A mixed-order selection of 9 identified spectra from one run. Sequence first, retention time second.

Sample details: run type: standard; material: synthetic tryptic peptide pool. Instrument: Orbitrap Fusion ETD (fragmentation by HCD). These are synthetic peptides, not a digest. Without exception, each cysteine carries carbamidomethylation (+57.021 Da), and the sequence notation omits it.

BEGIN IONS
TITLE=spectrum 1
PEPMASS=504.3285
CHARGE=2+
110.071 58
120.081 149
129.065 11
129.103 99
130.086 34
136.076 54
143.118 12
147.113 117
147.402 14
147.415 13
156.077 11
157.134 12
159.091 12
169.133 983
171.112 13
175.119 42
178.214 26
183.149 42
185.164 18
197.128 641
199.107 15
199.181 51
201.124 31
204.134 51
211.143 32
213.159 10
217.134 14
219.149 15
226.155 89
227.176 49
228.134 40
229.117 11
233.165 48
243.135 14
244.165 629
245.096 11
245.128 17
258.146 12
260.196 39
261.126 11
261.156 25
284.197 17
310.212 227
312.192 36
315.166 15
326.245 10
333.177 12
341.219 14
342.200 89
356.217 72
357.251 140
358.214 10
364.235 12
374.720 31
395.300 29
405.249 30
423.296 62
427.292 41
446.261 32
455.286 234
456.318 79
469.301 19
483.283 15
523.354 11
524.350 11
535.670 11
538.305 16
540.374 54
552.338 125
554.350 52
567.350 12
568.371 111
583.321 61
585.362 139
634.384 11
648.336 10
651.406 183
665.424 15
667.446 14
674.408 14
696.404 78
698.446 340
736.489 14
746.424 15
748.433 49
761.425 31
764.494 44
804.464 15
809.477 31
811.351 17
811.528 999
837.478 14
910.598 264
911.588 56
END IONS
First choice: PVLLEVLPK, probability 99%
Interpreted peaks: 811.53 -> y7; 169.13 -> a2; 197.13 -> b2; 244.17 -> y2; 698.45 -> y6; 910.60 -> y8; 455.29 -> int VLLE; 310.21 -> b3; 651.41 -> b6; 357.25 -> y3; 585.36 -> y5; 552.34 -> b5; 147.11 -> y1; 129.10 -> y1-H2O; 226.16 -> y2-H2O; 342.20 -> int LEV; 456.32 -> y4; 356.22 -> int LLE; 423.30 -> b4; 911.59 -> y8 M+1; 199.18 -> int LL-CO; 227.18 -> int LL; 764.49 -> b7; 183.15 -> int LP-CO; 130.09 -> y1-NH3; 211.14 -> int LP; 201.12 -> int EV-CO; 395.30 -> a4; 185.16 -> int VL-CO; 243.14 -> int LE; 736.49 -> a7; 567.35 -> y5-H2O; 229.12 -> int EV; 524.35 -> a5; 213.16 -> int VL; 326.25 -> int VLL
Eluted at 43.9 min

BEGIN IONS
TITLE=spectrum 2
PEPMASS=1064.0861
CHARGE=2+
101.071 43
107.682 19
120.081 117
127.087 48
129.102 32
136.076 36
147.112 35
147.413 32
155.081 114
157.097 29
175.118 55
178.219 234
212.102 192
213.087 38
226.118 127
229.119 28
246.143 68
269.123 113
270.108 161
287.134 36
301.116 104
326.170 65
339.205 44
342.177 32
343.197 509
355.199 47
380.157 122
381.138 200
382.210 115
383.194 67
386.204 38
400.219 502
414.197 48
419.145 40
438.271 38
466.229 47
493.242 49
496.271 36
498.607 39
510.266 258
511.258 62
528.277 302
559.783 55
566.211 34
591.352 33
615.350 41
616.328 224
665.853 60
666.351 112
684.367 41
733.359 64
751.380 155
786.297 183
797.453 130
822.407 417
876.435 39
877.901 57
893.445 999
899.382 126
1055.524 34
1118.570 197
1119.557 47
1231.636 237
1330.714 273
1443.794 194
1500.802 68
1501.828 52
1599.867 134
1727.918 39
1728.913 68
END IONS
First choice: DGQIISHAAPQLVLGVQGPNL, probability 99%
Interpreted peaks: 893.45 -> b9; 343.20 -> y3; 400.22 -> y4; 822.41 -> b8; 528.28 -> y5; 1330.71 -> b13; 510.27 -> b5-NH3; 1231.64 -> b12; 616.33 -> b12(2+); 1118.57 -> b11; 1443.79 -> b14; 212.10 -> int PN; 751.38 -> b7; 1599.87 -> b16; 797.45 -> y8; 226.12 -> int PQ; 382.21 -> y4-H2O; 155.08 -> int GP; 269.12 -> int GPN; 301.12 -> b3; 1728.91 -> b17 M+1; 246.14 -> y2; 1500.80 -> b15; 383.19 -> y4-NH3; 326.17 -> y3-NH3; 733.36 -> b7-H2O; 511.26 -> y5-NH3; 665.85 -> b13(2+); 559.78 -> b11(2+); 1501.83 -> b15 M+1; 127.09 -> int GP-CO; 414.20 -> b4; 1119.56 -> b11 M+1; 339.21 -> int PQL; 101.07 -> immonium Q; 684.37 -> y7; 1727.92 -> b17; 876.44 -> b9-NH3; 438.27 -> int PQLV; 386.20 -> a4; 129.10 -> int GV-CO; 342.18 -> int GVQG; 157.10 -> int GV; 229.12 -> y2-NH3
Eluted at 48.1 min

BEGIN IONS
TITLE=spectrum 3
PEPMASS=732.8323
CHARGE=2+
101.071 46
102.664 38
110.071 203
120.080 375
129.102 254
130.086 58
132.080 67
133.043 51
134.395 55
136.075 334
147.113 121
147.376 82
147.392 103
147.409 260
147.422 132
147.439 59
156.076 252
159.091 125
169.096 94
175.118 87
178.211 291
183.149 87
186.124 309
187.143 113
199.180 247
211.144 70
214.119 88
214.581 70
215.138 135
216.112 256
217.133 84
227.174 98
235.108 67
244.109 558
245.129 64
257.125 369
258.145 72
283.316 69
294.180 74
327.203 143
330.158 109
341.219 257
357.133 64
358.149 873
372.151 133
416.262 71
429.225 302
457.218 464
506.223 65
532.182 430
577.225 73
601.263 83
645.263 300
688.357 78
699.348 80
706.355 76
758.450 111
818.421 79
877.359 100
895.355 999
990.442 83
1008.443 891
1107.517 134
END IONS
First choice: GWNVIYSICDTH, probability 99%
Interpreted peaks: 895.36 -> y7; 1008.44 -> y8; 358.15 -> b3; 244.11 -> b2; 457.22 -> b4; 532.18 -> y4; 257.13 -> y2; 136.08 -> immonium Y; 186.12 -> int NV-CO; 429.23 -> a4; 645.26 -> y5; 216.11 -> a2; 156.08 -> y1; 110.07 -> immonium H; 327.20 -> int NVI; 1107.52 -> y9; 372.15 -> y3; 159.09 -> immonium W; 330.16 -> a3; 877.36 -> y7-H2O; 214.12 -> int NV; 990.44 -> y8-H2O; 133.04 -> immonium C(cam)
Eluted at 43.3 min

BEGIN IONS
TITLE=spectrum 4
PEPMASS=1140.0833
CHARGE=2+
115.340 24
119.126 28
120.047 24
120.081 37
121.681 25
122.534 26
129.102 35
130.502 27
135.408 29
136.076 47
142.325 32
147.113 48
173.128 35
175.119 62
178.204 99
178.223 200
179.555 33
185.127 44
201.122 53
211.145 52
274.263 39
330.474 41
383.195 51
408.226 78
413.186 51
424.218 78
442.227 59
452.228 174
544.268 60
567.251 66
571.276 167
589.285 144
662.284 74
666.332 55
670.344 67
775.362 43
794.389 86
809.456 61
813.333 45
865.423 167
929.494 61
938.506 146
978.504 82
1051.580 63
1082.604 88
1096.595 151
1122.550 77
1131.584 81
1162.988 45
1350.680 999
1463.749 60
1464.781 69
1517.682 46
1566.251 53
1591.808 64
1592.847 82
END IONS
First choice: SLTSAEVQLPQFLAQVDNYR, probability 99%
Interpreted peaks: 1350.68 -> y11; 452.23 -> y3; 865.42 -> y7; 571.28 -> b6-H2O; 1096.60 -> y19(2+); 589.29 -> b6; 794.39 -> y6; 978.50 -> y8; 1131.58 -> precursor-NH3(2+); 670.34 -> b7-H2O; 567.25 -> y4; 1591.81 -> y13; 175.12 -> y1; 929.49 -> b9; 1463.75 -> y12; 442.23 -> b5-H2O; 666.33 -> y5; 201.12 -> b2; 211.15 -> int LP; 136.08 -> immonium Y; 185.13 -> int LA; 120.08 -> immonium F; 173.13 -> a2
Eluted at 52.3 min

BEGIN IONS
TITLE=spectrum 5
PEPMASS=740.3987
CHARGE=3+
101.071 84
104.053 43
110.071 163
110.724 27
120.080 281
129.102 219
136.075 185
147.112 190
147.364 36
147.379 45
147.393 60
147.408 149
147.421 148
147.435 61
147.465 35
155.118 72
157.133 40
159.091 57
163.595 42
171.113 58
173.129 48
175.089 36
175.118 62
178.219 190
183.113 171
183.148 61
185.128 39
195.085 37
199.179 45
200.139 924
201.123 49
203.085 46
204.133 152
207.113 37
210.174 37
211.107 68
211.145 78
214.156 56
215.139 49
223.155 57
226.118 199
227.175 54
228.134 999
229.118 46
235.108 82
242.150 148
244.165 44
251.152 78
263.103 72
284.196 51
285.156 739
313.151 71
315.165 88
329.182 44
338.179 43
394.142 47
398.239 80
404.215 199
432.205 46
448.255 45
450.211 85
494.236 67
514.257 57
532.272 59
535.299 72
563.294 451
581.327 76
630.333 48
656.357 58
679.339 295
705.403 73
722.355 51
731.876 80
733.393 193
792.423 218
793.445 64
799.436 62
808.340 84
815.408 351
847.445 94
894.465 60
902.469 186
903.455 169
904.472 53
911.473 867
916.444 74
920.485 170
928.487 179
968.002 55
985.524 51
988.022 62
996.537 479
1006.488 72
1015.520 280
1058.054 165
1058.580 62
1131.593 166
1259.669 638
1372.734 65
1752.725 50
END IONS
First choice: LGLNPQSHLPELQLFQAEGK, probability 99%
Interpreted peaks: 911.47 -> y16(2+); 285.16 -> int GLN; 1259.67 -> y11; 563.29 -> int PQSHL; 679.34 -> y6; 120.08 -> immonium F; 129.10 -> y1-H2O; 792.42 -> y7; 404.22 -> y4; 147.11 -> y1; 902.47 -> y8-H2O; 920.49 -> y8; 903.46 -> y8-NH3; 110.07 -> immonium H; 204.13 -> y2; 847.45 -> b8; 315.17 -> y3-H2O; 450.21 -> int PQSH; 101.07 -> immonium Q; 398.24 -> b4; 581.33 -> int PELQL; 313.15 -> int PQS; 1372.73 -> y12; 532.27 -> y5; 171.11 -> b2; 514.26 -> y5-H2O; 904.47 -> y8-NH3 M+1; 284.20 -> b3; 630.33 -> y11(2+); 338.18 -> int SHL
Eluted at 46.2 min

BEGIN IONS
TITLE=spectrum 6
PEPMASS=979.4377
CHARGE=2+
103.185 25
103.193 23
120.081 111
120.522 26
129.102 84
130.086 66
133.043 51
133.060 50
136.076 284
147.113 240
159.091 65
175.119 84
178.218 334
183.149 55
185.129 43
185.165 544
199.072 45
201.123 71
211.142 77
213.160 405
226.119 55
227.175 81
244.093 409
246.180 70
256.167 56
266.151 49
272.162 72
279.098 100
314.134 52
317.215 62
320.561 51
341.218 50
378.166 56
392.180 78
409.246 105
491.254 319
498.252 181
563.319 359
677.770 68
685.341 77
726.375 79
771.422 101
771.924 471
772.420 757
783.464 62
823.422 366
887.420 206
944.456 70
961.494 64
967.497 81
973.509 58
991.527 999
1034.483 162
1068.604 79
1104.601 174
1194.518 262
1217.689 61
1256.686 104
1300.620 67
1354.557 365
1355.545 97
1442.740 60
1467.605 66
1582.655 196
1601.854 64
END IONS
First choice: LVYDICCFDSFEYVK, probability 99%
Interpreted peaks: 185.17 -> a2; 213.16 -> b2; 1354.56 -> y10; 491.25 -> b4; 136.08 -> immonium Y; 1194.52 -> y9; 147.11 -> y1; 887.42 -> y7; 1582.66 -> y12; 1034.48 -> y8; 120.08 -> immonium F; 409.25 -> y3; 1355.55 -> y10 M+1; 129.10 -> y1-H2O; 392.18 -> int YDI; 685.34 -> y5; 246.18 -> y2; 677.77 -> y10(2+); 130.09 -> y1-NH3; 1467.61 -> y11; 378.17 -> int VYD; 133.04 -> immonium C(cam)
Eluted at 48.0 min

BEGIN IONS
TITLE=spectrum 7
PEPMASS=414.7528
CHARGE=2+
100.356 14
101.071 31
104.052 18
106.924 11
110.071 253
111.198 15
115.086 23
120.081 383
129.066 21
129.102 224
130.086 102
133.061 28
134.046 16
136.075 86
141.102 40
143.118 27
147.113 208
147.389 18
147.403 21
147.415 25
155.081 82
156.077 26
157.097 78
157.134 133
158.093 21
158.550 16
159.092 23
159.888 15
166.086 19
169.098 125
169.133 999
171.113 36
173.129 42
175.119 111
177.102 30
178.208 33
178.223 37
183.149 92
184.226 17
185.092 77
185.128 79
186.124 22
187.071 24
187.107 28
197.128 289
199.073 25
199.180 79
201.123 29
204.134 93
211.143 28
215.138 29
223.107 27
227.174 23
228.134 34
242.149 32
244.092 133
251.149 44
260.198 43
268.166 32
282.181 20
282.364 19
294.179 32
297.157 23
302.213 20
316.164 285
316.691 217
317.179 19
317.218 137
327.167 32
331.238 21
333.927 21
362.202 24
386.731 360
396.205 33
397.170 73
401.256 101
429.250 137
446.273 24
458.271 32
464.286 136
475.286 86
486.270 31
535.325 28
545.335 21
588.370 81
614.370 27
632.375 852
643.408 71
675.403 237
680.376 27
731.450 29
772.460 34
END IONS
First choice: PVPAFLGK, probability 99%
Interpreted peaks: 169.13 -> a2; 632.38 -> y6; 120.08 -> immonium F; 197.13 -> b2; 316.16 -> int PAF; 129.10 -> y1-H2O; 316.69 -> y6(2+); 147.11 -> y1; 317.22 -> y3; 429.25 -> int PAFL; 464.29 -> y4; 169.10 -> int PA; 130.09 -> y1-NH3; 204.13 -> y2; 141.10 -> int PA-CO; 171.11 -> int LG; 268.17 -> y5(2+); 294.18 -> b3; 486.27 -> int PAFLG; 731.45 -> y7; 187.11 -> y2-NH3; 535.33 -> y5; 143.12 -> int LG-CO; 446.27 -> y4-H2O; 186.12 -> y2-H2O
Eluted at 33.7 min

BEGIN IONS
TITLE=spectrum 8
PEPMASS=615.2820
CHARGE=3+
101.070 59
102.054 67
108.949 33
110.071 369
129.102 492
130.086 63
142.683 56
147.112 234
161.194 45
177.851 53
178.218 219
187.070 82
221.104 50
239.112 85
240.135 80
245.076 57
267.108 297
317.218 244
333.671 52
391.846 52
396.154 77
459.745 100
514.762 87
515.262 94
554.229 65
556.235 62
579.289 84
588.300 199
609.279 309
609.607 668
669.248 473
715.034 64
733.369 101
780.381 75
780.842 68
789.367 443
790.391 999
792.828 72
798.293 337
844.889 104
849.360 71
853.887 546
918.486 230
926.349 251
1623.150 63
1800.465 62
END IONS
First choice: HEESADEQKGSEAEGLK, probability 99%
Interpreted peaks: 790.39 -> y8; 609.61 -> precursor-NH3(3+); 853.89 -> y16(2+); 129.10 -> y1-H2O; 669.25 -> b6; 789.37 -> y15(2+); 110.07 -> immonium H; 798.29 -> b7; 609.28 -> precursor-H2O(3+); 267.11 -> b2; 926.35 -> b8; 317.22 -> y3; 147.11 -> y1; 918.49 -> y9; 588.30 -> y11(2+); 844.89 -> y16-H2O(2+); 733.37 -> y7; 459.75 -> y9(2+); 515.26 -> y10-NH3(2+); 514.76 -> y10-H2O(2+); 239.11 -> a2; 579.29 -> y11-H2O(2+); 187.07 -> int AD; 396.15 -> b3; 792.83 -> b15(2+); 849.36 -> b16(2+); 780.84 -> y15-NH3(2+); 102.05 -> immonium E; 130.09 -> y1-NH3; 556.24 -> b10(2+); 101.07 -> immonium Q; 245.08 -> int DE
Eluted at 11.9 min

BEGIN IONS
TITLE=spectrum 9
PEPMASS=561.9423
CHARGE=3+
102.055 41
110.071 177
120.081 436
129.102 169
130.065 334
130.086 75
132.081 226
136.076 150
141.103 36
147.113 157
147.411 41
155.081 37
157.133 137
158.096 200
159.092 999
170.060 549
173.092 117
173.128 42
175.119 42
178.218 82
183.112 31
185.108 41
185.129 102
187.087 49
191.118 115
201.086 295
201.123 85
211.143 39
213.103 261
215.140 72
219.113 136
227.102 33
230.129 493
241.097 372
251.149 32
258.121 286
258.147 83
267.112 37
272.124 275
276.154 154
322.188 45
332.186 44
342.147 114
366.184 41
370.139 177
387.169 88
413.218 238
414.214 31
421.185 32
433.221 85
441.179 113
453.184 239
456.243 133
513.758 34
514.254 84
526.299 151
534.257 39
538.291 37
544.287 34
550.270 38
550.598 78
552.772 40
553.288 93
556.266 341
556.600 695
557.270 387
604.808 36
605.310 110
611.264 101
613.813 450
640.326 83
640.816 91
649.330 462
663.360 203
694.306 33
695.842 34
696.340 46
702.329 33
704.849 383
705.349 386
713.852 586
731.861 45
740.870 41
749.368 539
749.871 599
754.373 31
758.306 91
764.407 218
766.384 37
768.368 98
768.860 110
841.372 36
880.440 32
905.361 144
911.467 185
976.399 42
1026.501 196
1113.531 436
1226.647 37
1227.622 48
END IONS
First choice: WAEALSDFTHLHEK, probability 99%
Interpreted peaks: 159.09 -> immonium W; 749.87 -> y13(2+) M+1; 713.85 -> y12(2+); 749.37 -> y13(2+); 230.13 -> a2; 649.33 -> y11(2+); 613.81 -> y10(2+); 120.08 -> immonium F; 1113.53 -> y9; 557.27 -> y9(2+); 705.35 -> y12-NH3(2+); 704.85 -> b12(2+); 556.27 -> precursor-NH3(3+); 130.07 -> y2-NH3(2+); 201.09 -> int AE; 258.12 -> b2; 272.12 -> int AEA; 413.22 -> y3; 764.41 -> y6; 663.36 -> y5; 1026.50 -> y8; 911.47 -> y7; 110.07 -> immonium H; 129.10 -> y1-H2O; 147.11 -> y1; 276.15 -> y2; 526.30 -> y4; 157.13 -> int AL-CO; 456.24 -> y7(2+); 173.09 -> int AE-CO; 605.31 -> y10-NH3(2+); 185.13 -> int AL; 553.29 -> b5-H2O; 640.82 -> y11-NH3(2+); 387.17 -> b3; 433.22 -> y11(3+); 201.12 -> int LS; 258.15 -> y2-H2O; 640.33 -> b6-H2O; 130.09 -> y1-NH3; 696.34 -> b12-H2O(2+) M+1; 332.19 -> y5(2+); 173.13 -> int LS-CO; 102.06 -> immonium E; 740.87 -> y13-NH3(2+); 1226.65 -> y10; 267.11 -> int HE; 604.81 -> y10-H2O(2+); 513.76 -> y8(2+); 695.84 -> b12-H2O(2+); 251.15 -> int HL; 183.11 -> int LS-H2O; 414.21 -> y3 M+1
Eluted at 36.4 min